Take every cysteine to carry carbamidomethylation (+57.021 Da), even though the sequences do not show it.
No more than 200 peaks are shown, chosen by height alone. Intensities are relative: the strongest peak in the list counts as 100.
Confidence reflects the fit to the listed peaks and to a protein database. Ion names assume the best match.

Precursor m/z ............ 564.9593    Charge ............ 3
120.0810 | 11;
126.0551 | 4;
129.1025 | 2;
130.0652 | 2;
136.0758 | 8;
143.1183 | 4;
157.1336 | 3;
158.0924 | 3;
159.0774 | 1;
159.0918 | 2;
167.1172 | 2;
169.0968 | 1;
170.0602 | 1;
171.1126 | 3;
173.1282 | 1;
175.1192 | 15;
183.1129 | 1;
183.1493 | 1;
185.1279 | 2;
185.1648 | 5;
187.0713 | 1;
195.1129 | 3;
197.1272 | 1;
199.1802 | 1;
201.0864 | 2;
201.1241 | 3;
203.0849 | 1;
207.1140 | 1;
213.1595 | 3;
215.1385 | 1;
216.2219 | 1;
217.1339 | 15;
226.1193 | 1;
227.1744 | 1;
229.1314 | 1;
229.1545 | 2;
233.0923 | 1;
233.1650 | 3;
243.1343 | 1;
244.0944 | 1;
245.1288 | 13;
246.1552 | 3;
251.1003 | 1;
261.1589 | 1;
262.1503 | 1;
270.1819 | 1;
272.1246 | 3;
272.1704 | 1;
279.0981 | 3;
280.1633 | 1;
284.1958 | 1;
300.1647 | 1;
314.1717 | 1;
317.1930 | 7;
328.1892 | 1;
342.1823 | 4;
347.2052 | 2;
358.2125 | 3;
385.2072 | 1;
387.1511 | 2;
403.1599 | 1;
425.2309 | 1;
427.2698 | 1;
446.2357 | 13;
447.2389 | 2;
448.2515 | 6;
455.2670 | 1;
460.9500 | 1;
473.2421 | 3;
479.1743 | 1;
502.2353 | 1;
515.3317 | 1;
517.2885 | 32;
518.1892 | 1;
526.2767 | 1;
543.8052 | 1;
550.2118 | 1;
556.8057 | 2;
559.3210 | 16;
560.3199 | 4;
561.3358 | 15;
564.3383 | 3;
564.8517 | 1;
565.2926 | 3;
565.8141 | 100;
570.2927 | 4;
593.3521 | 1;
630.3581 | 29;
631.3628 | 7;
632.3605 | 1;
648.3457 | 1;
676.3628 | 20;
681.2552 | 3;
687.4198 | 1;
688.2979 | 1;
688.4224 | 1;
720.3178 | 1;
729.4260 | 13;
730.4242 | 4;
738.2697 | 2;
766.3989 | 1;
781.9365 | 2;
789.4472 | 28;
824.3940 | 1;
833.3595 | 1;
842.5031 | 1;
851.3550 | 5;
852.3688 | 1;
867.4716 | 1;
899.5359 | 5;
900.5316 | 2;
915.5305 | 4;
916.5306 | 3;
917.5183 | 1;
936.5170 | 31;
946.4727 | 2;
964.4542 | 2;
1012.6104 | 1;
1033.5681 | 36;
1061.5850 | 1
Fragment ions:
  136.0758 immonium Y
  158.0924 y1-NH3
  175.1192 y1
  229.1314 y2-NH3
  246.1552 y2
  251.1003 a2
  270.1819 GLV internal
  272.1246 AEA internal
  279.0981 b2
  280.1633 y5²⁺
  284.1958 LGL internal
  300.1647 y3-NH3
  314.1717 ALE internal
  317.1930 y3
  385.2072 ALEA internal
  387.1511 DAEA internal
  446.2357 y4
  447.2389 y4 13C
  479.1743 b4
  550.2118 b5
  559.3210 y5
  560.3199 y5 13C
  630.3581 y6
  631.3628 y6 13C
  632.3605 y6 13C2
  681.2552 b6
  729.4260 y7
  730.4242 y7 13C
  842.5031 y8
  851.3550 b8
  899.5359 y9
  900.5316 y9 13C
  964.4542 b9
  1012.6104 y10
What it could be:
1. YDAEAMLGLVALEAAR (prob. 99%)
PTMs: none | Mass error: +0.5 ppm | Matched intensity: 27% | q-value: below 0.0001 | Protein's organism: Frankia alni | Residues whose order the peaks leave open: Y1-D2, A3-E4

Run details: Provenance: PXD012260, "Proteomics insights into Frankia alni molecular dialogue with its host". Sample species: Frankia alni ACN14a. Sample details: strain: ACN14a. Proteins were cut into peptides with trypsin. Which instrument? Q Exactive.